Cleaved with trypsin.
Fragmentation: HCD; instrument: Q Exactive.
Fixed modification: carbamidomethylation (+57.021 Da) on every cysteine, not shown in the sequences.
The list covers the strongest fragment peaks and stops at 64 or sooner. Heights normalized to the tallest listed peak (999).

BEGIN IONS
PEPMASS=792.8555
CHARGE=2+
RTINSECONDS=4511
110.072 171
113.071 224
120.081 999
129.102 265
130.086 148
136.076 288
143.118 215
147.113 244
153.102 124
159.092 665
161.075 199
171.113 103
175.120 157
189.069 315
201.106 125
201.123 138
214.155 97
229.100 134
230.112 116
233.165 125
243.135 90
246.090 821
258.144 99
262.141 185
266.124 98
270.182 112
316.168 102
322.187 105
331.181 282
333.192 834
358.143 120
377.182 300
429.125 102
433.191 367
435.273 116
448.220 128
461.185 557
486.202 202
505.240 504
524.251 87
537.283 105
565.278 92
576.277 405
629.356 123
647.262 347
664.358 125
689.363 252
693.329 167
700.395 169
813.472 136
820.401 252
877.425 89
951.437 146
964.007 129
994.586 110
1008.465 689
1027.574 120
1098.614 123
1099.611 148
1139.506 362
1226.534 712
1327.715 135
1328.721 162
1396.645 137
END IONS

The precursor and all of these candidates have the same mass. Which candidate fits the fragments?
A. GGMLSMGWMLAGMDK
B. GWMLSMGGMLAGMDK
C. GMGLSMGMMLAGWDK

Candidate C, GMGLSMGMMLAGWDK.

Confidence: secure
Assignments: 129.10 is y1-18 | 130.09 is y1-17 | 143.12 is internal GL-28 | 147.11 is y1 | 159.09 is imm W | 161.08 is a2 | 171.11 is internal GL | 189.07 is b2 | 201.12 is internal LS | 246.09 is b3 | 258.14 is internal GLS | 262.14 is y2 | 316.17 is internal MLA | 433.19 is internal GMML | 448.22 is y3 | 505.24 is y4 | 576.28 is y5 | 689.36 is y6 | 820.40 is y7 | 951.44 is y8 | 1008.47 is y9 | 1139.51 is y10 | 1226.53 is y11 | 1396.65 is y13